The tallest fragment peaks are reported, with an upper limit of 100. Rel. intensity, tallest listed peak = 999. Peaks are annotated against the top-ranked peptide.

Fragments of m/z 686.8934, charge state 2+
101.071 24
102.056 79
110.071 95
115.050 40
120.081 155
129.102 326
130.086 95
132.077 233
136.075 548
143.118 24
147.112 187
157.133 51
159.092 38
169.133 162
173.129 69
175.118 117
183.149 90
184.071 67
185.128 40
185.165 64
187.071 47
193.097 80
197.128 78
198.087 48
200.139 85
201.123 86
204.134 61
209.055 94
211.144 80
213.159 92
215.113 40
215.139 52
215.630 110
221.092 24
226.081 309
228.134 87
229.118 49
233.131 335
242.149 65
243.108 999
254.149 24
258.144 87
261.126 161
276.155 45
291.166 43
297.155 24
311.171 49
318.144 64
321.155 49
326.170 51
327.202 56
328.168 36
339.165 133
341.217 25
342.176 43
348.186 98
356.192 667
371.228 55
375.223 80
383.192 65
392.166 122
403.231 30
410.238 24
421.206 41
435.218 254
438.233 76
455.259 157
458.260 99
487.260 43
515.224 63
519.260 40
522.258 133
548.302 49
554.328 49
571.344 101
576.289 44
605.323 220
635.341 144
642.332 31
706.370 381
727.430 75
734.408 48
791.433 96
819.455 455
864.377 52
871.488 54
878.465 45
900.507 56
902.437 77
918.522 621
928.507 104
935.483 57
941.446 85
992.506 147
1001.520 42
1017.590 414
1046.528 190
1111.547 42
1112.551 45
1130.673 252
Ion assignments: 147.11 (y1 +K) | 204.13 (y2 +G) | 291.17 (y3 +S) | 348.19 (y4 +G) | 435.22 (y5 +S) | 548.30 (y6 +I) | 605.32 (y7 +G) | 706.37 (y8 +T) | 819.46 (y9 +I) | 918.52 (y10 +V) | 1017.59 (y11 +V) | 1130.67 (y12 +L) | 243.11 (b2 +NQ) | 356.19 (b3 +L) | 455.26 (b4 +V) | 554.33 (b5 +V) | 129.10 (y1-H2O) | 130.09 (y1-NH3) | 900.51 (y10-H2O) | 226.08 (b2-NH3) | 339.17 (b3-NH3) | 438.23 (b4-NH3) | 215.11 (a2) | 173.13 (IS-CO internal) | 185.17 (LV-CO internal) | 197.13 (IT-H2O internal) | 201.12 (IS internal) | 213.16 (LV internal) | 215.14 (IT internal) | 242.15 (QL internal) | 258.14 (GIS internal) | 341.22 (QLV internal) | 371.23 (VITG internal) | 101.07 (Q immonium)
Interpretation: NQLVVITGISGSGK
Confidence in the match: 99%
Modifications: none; Elemental formula: C59H105N17O20; Error: +0.0 ppm; Intensity explained: 54%; Bond coverage: 12 of 13

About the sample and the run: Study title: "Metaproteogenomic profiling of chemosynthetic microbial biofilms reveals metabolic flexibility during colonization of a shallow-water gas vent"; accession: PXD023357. Sample conditions: organism: microbial mat metagenome (Epsilon- and Gammaproteobacteria); material: filamentous microbial biofilm; setting: shallow-water marine gas vent, about 3 m depth; extract: total protein, Laemmli buffer and urea, in-gel trypsin digest; method: label-free nanoLC-MS/MS, C18, Q Exactive HF, data-dependent acquisition. The peptides result from digestion with trypsin.